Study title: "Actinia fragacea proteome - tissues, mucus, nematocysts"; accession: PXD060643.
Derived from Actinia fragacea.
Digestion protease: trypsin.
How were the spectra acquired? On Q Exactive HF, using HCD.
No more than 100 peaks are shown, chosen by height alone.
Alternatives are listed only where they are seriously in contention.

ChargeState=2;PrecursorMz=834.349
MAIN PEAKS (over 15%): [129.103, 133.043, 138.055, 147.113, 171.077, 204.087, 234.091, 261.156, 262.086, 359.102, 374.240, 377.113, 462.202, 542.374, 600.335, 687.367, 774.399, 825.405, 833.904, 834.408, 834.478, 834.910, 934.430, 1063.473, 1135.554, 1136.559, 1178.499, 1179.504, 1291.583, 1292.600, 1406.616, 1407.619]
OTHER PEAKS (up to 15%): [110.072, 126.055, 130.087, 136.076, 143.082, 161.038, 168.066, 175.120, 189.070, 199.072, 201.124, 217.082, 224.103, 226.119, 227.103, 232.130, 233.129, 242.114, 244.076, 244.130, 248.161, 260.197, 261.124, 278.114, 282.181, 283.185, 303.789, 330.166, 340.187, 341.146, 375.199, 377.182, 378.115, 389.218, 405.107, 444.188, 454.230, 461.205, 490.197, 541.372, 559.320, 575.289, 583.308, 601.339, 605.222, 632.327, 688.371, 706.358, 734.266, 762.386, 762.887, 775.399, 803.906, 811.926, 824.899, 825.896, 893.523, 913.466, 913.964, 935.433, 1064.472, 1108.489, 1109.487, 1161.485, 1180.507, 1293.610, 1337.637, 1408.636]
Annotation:
147.11 → y1
261.16 → y2
374.24 → y3
600.34 → y5
687.37 → y6
774.40 → y7
934.43 → y8
1063.47 → y9
1178.50 → y10
1291.58 → y11
1406.62 → y12
262.09 → b2
377.11 → b3
490.20 → b4
605.22 → b5
734.27 → b6
129.10 → y1-H2O
130.09 → y1-NH3
244.13 → y2-NH3
583.31 → y5-NH3
244.08 → b2-H2O
359.10 → b3-H2O
133.04 → a1
234.09 → a2
462.20 → a4
199.07 → internal-TD-H2O
217.08 → internal-TD
227.10 → internal-PE
330.17 → internal-TDI
340.19 → internal-PEL
405.11 → internal-DEC[+57.0215]
454.23 → internal-PELN
378.12 → b3 isotope
601.34 → y5 isotope
688.37 → y6 isotope
775.40 → y7 isotope
935.43 → y8 isotope
1064.47 → y9 isotope
1179.50 → y10 isotope
1180.51 → y10 2nd isotope
1407.62 → y12 isotope
Peptide: C[+57.0215]TDIDEC[+57.0215]SSPELNK
ID confidence: secure, 99%
Modified residues: carbamidomethylation on C1 and carbamidomethylation on C7; Theoretical neutral mass: 1666.6815 Da; Share of listed intensity explained: 56%; Backbone bonds with an ion: 11 of 13; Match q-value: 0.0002; Measured neutral mass: 1666.683 Da; Stretches of unproven order: C1-T2, P10-E11